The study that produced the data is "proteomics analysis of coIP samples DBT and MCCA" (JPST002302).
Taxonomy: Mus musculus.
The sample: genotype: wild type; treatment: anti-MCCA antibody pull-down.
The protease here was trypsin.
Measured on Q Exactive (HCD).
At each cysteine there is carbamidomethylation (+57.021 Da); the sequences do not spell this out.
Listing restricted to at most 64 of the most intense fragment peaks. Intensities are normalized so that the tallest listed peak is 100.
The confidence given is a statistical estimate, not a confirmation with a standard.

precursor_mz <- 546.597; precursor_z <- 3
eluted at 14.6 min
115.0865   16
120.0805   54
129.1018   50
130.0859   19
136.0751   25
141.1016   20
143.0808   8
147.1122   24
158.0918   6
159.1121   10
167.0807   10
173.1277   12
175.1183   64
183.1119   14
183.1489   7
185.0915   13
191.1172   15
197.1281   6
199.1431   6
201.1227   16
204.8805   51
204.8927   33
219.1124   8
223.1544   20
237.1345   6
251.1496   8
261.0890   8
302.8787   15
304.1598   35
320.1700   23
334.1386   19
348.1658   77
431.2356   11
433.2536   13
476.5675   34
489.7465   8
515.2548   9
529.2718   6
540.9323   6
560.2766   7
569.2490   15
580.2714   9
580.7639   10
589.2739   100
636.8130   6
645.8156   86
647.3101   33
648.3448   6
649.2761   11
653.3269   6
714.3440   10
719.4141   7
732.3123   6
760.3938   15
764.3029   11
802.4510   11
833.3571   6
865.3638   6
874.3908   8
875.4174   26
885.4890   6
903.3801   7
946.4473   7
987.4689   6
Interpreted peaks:
ion	m/z
y1	175.1183
y2	304.1598
y5	649.2761
y6	764.3029
y10++	589.2739
y11++	645.8156
y12++	714.3440
y12+++	476.5675
b3	348.1658
y1-NH3	158.0918
y7-NH3	903.3801
y10-H2O++	580.2714
y10-NH3++	580.7639
y11-H2O++	636.8130
a2	183.1119
a3	320.1700
Peptide: [-17.0265]-QVHISGIRDSEEER
Conf.: high, 90%
Modifications: cyclisation to pyroglutamate on the N-terminus
Elemental formula: C67H108N22O26
Calculated monoisotopic mass: 1636.7805 Da
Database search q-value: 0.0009
Precursor neutral mass: 1636.769 Da
Stretches of unproven order: Q1-V2, S5-R8, S10-E12
Probably mixed in: FADLSEAANR, 2+, precursor 547.27. Ions: b2 219.1124, b3 334.1386, y4 431.2356, y5 560.2766, y6 647.3101, y7 760.3938, y8 875.4174